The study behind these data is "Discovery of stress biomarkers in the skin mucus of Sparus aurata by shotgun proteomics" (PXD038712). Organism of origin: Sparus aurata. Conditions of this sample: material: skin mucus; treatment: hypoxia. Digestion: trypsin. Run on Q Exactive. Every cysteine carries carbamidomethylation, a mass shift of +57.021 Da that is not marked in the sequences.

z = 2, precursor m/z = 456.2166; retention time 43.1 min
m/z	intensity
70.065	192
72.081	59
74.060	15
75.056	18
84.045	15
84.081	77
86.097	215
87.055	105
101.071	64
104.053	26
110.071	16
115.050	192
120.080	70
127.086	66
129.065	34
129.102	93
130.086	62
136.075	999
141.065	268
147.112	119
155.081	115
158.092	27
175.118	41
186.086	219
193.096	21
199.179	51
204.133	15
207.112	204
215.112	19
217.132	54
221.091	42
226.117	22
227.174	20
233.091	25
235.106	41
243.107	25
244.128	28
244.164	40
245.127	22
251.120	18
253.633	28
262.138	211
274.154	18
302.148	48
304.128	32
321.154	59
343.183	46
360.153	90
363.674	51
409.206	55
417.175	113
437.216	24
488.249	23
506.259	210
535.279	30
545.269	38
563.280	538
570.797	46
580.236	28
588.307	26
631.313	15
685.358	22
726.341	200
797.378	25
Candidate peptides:
#1 GGAYGPFDK | 99%
PTMs: none
Calculated mass: 910.4185 Da
Error: +0.2 ppm
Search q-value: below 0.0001
Measured neutral mass: 910.419 Da
Peaks accounted for:
147.112 y1
262.138 y2
409.206 y3
506.259 y4
253.633 y4^2
563.280 y5
726.341 y6
363.674 y6^2
797.378 y7
115.050 b2
186.086 b3
129.102 y1-H2O
130.086 y1-NH3
244.128 y2-H2O
488.249 y4-H2O
545.269 y5-H2O
87.055 a2
158.092 a3
101.071 int. GA-CO
127.086 int. GP-CO
129.065 int. GA
155.081 int. GP
193.096 int. YG-CO
207.112 int. AY-CO
217.132 int. PF-CO
221.091 int. YG
235.106 int. AY
245.127 int. PF
302.148 int. GPF
360.153 int. PFD
417.175 int. GPFD
70.065 immonium P
84.081 immonium K-NH3
120.080 immonium F
136.075 immonium Y